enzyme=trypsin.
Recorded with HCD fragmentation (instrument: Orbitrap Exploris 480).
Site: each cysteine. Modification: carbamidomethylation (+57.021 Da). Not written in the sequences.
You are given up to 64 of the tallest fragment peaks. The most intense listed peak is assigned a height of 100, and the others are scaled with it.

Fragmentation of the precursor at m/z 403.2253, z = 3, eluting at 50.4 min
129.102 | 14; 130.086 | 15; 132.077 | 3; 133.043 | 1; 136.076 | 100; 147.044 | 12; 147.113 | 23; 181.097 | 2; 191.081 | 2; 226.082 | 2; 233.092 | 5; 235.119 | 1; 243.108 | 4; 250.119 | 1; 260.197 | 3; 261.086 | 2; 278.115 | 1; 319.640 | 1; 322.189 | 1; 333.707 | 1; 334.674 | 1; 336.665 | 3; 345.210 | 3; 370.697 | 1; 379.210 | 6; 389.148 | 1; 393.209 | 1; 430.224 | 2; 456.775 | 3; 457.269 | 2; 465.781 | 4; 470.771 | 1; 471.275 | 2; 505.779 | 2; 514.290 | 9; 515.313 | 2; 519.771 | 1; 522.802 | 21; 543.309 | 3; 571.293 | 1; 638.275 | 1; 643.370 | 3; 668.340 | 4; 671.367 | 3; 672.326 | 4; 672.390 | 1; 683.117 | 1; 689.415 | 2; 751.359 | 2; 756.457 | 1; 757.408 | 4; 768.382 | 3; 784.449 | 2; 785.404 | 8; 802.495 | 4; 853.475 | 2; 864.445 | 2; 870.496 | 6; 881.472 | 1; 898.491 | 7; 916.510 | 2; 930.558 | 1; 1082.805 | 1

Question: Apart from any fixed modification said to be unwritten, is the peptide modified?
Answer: Nope.

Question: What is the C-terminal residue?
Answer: Lysine, i.e. K.

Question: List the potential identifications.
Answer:
1. YNQIRCLIK (prob. 0.99)

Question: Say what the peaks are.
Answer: 129.102 = y1-H2O, 130.086 = y1-NH3, 133.043 = immonium C(cam), 136.076 = immonium Y, 147.113 = y1, 243.108 = internal NQ, 250.119 = a2, 260.197 = y2, 261.086 = b2-NH3, 278.115 = b2, 345.210 = y5++, 389.148 = b3-NH3, 430.224 = internal IRC, 457.269 = y7-NH3++, 465.781 = y7++, 514.290 = y8-NH3++, 522.802 = y8++, 543.309 = internal IRCL, 672.390 = y5-NH3, 689.415 = y5, 802.495 = y6, 930.558 = y7

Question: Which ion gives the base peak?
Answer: At m/z 136.076 the ion is immonium Y, which denotes the immonium ion of tyrosine.

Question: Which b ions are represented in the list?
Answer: b2.

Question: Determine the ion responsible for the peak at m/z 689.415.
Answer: mz=689.415; ion=y5; description=the last 5 residues (RCLIK), charge 1+

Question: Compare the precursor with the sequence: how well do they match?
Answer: Calculation gives m/z 403.2254, hence an error of -0.2 ppm.